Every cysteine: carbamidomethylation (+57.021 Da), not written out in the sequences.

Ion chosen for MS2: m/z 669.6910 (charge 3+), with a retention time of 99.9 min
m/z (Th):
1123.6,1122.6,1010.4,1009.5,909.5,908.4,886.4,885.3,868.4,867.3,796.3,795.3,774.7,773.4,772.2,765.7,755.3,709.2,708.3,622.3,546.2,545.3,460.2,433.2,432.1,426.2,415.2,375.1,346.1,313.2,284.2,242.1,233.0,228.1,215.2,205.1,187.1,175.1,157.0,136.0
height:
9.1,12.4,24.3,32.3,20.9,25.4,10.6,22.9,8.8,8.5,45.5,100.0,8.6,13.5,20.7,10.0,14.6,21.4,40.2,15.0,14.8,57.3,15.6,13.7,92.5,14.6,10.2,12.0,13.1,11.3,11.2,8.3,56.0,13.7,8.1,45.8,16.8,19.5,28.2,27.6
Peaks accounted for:
* 795.3 = y7
* 432.1 = y4
* 545.3 = y5
* 233.0 = b2
* 205.1 = a2
* 796.3 = y7 M+1
* 708.3 = y6
* 1009.5 = y9
* 157.0 = y1-H2O
* 136.0 = imm. Y
* 908.4 = y8
* 1010.4 = y9 M+1
* 885.3 = b9
* 709.2 = y6 M+1
* 772.2 = b8
* 175.1 = y1
* 460.2 = b4
* 546.2 = y5 M+1
* 755.3 = b8-NH3
* 433.2 = y4 M+1
* 346.1 = b3
* 1122.6 = y10
* 375.1 = y3
* 886.4 = b9 M+1
* 415.2 = y4-NH3
* 1123.6 = y10 M+1
* 868.4 = b9-NH3
* 774.7 = y15++
* 867.3 = b9-H2O
Ranked matches:
  TMLNPGSALLTLSYLGAER (0.99)
Molecular formula: C88H147N23O28S; Mass error: +0.3 ppm; Bonds covered: 13 of 18; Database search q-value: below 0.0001; Neutral mass: 2006.051 Da

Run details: The material is from Salmonella phage SPN3US. Experimental condition: material: cells; medium: M9CA medium with glucose. Proteins were cut into peptides with trypsin. The peptides were measured on Orbitrap Fusion Lumos. Low-resolution MS/MS; allow 0.5 m/z on fragment masses.